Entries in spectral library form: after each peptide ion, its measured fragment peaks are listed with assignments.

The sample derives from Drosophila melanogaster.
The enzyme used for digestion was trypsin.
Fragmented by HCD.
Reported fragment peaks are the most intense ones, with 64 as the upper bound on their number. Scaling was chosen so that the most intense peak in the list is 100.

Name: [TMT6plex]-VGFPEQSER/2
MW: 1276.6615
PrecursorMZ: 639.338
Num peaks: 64
101.071 5 immonium Q
102.055 8 immonium E
106.112 4
110.072 14
112.087 5 immonium R-NH3
115.087 6
116.071 14
120.081 10 immonium F
136.076 13
138.596 6
154.061 4
158.093 15 y1-NH3
160.737 4
171.077 4
175.119 48 y1
176.160 9
177.103 5
186.153 5
188.160 15
189.087 6 int(SE-CO)
198.087 6 int(QS-H2O)
199.108 19 int(PE-CO)
216.098 5 int(QS)
217.082 8 int(SE)
226.119 4
227.103 37 int(PE)
230.170 100 tag ion
230.176 6
240.098 4
244.129 13
269.125 9
287.136 4 y2-NH3
301.207 4
301.243 24 a1
304.162 5 y2
327.130 8 int(EQS-H2O)
329.238 21 b1
345.140 5 int(EQS)
355.161 25 int(PEQ)
358.265 6 a2
372.245 4
373.184 4 y3-H2O
374.168 7 y3-NH3
386.260 30 b2
391.195 5 y3
424.183 3
429.266 7
442.193 8 int(PEQS)
488.303 4
489.307 4
502.227 4 y4-NH3
505.333 30 a3
516.298 9
519.253 9 y4
533.329 50 b3
571.237 3 int(PEQSE)
728.322 8 y6-NH3
731.430 7 a5
745.346 10 y6
759.425 7 b5
887.482 3 b6
949.437 10 y8
1119.543 8
1120.544 13
Confidence: firm, 99%

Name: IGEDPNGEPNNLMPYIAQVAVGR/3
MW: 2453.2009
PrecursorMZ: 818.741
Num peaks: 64
110.072 5
120.081 10
136.076 17 immonium Y
147.113 5
158.093 4 y1-NH3
171.113 10 b2
175.119 12 y1
185.166 5
186.124 4
200.103 5 int(AQ)
212.104 20 int(PN)
213.160 9
214.119 10
228.135 4 int(NL)
230.171 8
232.141 4 y2
233.129 29 int(PY-CO)
240.135 4
245.078 5 int(ED)
257.161 5
258.146 7
261.124 29 int(PY)
275.172 4
298.152 6
299.172 5 int(AQV)
302.099 5 int(GED)
309.120 4
313.187 4 int(IAQ)
326.147 19 int(PNN)
327.203 11 int(VAVG)
331.071 4
332.110 8
370.209 4 int(AQVA)
374.209 13 int(PYI)
386.205 5
394.209 5
398.168 11 int(PNGE)
402.247 10 y4
411.236 5
415.183 8 b4
439.231 7 int(PNNL)
445.246 10 int(PYIA)
501.315 10 y5
513.197 4
573.306 7 int(PYIAQ)
606.275 7
626.281 6 b6
629.376 12 y6
672.373 5 int(PYIAQV)
700.412 30 y7
703.426 16
723.308 5
794.335 4 b8-H2O
795.319 5 b8-NH3
812.344 24 b8
813.497 24 y8
836.394 4
976.560 15 y9
1006.415 4 b10-NH3
1023.440 4 b10
1073.613 100 y10
1120.460 6 b11-NH3
1137.483 11 b11
1204.654 15 y11
Confidence: firm, 99%

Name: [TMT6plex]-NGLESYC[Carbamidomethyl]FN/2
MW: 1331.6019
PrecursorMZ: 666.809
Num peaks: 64
101.071 3
103.055 9
106.103 3
106.105 2
107.050 3
116.017 5
119.049 4
120.081 100 immonium F
120.723 3
133.043 21 immonium C(cam)
133.061 20 y1
136.076 61 immonium Y
158.092 2
160.724 2
160.727 3
175.119 6
176.160 4
181.061 2
181.097 2
188.160 4
189.102 6
216.065 2
217.097 3
223.108 9
224.489 2
230.170 28 tag ion
233.092 6
235.090 6
247.197 4
262.100 3
263.085 6
263.103 10 y2-NH3
280.112 23
280.129 6 y2
294.449 2
301.970 3
316.218 6 a1
320.124 3
344.213 20 b1
373.240 6 a2
401.234 38 b2
447.313 2
467.575 2
469.297 5
486.324 24 a3
502.340 2
514.319 44 b3
593.077 2
615.367 18 a4
635.967 2
643.362 51 b4
686.682 2
686.716 2
702.399 18 a5
712.383 17 b5-H2O
713.368 3 b5-NH3
730.393 24 b5
762.148 3
865.463 11 a6
875.447 3 b6-H2O
893.457 3 b6
962.479 4
1025.491 2
1376.917 2
Confidence: firm, 99%

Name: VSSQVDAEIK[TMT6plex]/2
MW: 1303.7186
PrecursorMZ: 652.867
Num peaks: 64
141.103 3
147.077 6 int(SS-CO)
157.061 6 int(SS-H2O)
159.077 3 int(DA-CO)
159.113 21 a2
169.097 12 b2-H2O
175.072 9 int(SS)
181.061 8
182.129 4
183.113 11
187.072 8 int(DA)
187.108 40 b2
188.103 3 int(SQ-CO)
192.098 4
198.088 12 int(SQ-H2O)
199.072 6
200.140 9 int(QV-CO)
201.087 4 int(AE)
211.108 6
215.103 3 int(VD)
216.098 49 int(SQ)
228.135 6 int(QV)
230.170 26 tag ion
238.119 4
255.145 4
256.130 12 b3-H2O
267.109 5
270.145 5
273.156 10
280.129 3
285.119 10 int(SSQ-H2O)
286.140 5 int(VDA)
291.167 12
295.104 3
297.156 3 int(SQV-H2O)
303.130 17 int(SSQ)
313.114 3
315.167 6 int(SQV)
316.114 7 int(DAE)
325.151 3
326.135 7
339.166 3
343.161 4 int(QVD)
366.178 4
367.162 4
374.204 4 a4
376.276 87 y1
384.188 11 b4-H2O
397.172 3
402.199 14 b4
412.184 3
413.166 3
415.183 3 int(VDAE)
430.195 3 int(SQVD)
489.361 72 y2
600.393 10 y3-H2O
618.404 43 y3
671.431 3 y4-H2O
689.441 64 y4
786.458 7 y5-H2O
804.468 100 y5
885.528 4 y6-H2O
903.537 36 y6
1014.568 4 y7-NH3
Confidence: firm, 99%

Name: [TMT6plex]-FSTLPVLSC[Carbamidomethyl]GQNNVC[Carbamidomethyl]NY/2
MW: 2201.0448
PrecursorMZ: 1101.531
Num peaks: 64
110.072 5
120.081 14 immonium F
133.043 14 immonium C(cam)
136.076 17 immonium Y
159.092 4
169.098 5
169.134 5 int(PV-CO)
171.114 5
175.119 16
184.072 7
186.088 8 int(GQ)
186.124 4 int(NV-CO)
197.129 7 int(PV)
201.124 8 int(LS)
212.067 6
213.034 5
214.119 4 int(NV)
215.140 5 int(TL)
227.859 17
229.094 7 int(NN)
229.119 5
230.060 13 int(SC[Carbamidomethyl]-H2O)
230.171 33 tag ion
235.087 6
248.071 10 int(SC[Carbamidomethyl])
248.182 5
258.056 6
260.107 6 int(VC[Carbamidomethyl])
275.081 11 int(C[Carbamidomethyl]N)
276.066 8
279.098 5 y2-NH3
296.125 6 y2
322.119 5
328.163 6 int(NNV)
349.245 7 a1
372.124 4
376.277 9
377.240 14 b1
388.233 6
439.130 10 y3-NH3
456.156 5 y3
464.272 19 b2
496.217 4
537.326 17 a3
547.309 10 b3-H2O
565.320 59 b3
628.256 4
634.379 8
650.409 19 a4
657.382 7
660.394 13 b4-H2O
678.404 100 b4
775.460 7 b5
807.394 4
846.532 15 a6
856.396 4
874.527 52 b6
959.617 6 a7
987.612 28 b7
1056.638 6 b8-H2O
1074.642 7 b8
1143.609 4
1216.662 5 b9-H2O
2239.500 5
Confidence: firm, 99%

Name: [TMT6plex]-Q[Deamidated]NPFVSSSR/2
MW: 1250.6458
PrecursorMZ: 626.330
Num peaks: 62
102.347 6
106.125 7
106.127 8
106.129 12
112.087 10 immonium R-NH3
115.087 9
116.071 10
120.081 29 immonium F
120.750 12
120.752 7
138.616 12
141.190 6
144.340 6
158.093 24 y1-NH3
160.764 10
162.660 6
167.082 6
172.061 9
175.071 8
175.119 32 y1
186.153 7
188.160 14
188.671 7
195.077 6
199.765 5
202.118 8
217.134 34
218.337 7
224.536 8
230.170 83 tag ion
230.177 13
244.092 6
245.129 39
262.151 7 y2
271.692 6
301.977 43
314.148 7
331.218 21 a1
332.155 7 y3-NH3
341.162 9
342.145 12
344.197 18 int(PFV)
349.183 7 y3
359.171 14 int(NPF)
359.212 37 b1
413.218 8
445.261 17 a2
458.241 7 int(NPFV)
473.256 100 b2
535.282 9 y5
553.107 7
570.309 15 b3
669.183 7
689.383 22 a4
717.378 29 b4
779.404 21 y7
816.448 10 b5
847.736 6
893.448 10 y8
1093.534 10
1094.531 13
1203.371 8
Confidence: firm, 99%